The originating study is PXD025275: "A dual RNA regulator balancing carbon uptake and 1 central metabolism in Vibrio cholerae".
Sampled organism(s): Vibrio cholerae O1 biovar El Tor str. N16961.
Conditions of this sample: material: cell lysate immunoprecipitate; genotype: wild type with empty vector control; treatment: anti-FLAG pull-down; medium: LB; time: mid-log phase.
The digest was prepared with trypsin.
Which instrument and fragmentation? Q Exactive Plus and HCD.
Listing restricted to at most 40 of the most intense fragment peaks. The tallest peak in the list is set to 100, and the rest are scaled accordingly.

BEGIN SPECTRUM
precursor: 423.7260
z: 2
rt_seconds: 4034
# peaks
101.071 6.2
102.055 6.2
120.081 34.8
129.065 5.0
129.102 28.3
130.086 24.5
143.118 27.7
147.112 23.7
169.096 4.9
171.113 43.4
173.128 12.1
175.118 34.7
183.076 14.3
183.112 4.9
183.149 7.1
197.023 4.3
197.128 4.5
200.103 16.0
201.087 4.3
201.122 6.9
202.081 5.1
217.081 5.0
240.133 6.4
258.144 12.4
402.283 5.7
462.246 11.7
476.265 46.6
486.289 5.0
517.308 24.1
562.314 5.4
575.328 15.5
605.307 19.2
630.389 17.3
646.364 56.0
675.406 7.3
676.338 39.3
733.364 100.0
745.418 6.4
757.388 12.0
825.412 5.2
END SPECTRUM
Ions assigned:
- 175.118: y1
- 476.265: y4
- 605.307: y5
- 676.338: y6
- 733.364: y7
- 171.113: b2
- 143.118: a2
- 101.071: int GA-CO
- 129.065: int GA
- 183.076: int AE-H2O
- 201.087: int AE
- 102.055: imm(E)
Ranking:
1) LGAEGMIR 90%
Mods: none
Chemical formula: C35H63N11O11S
Matched intensity: 48%
Backbone bonds with an ion: 5 of 7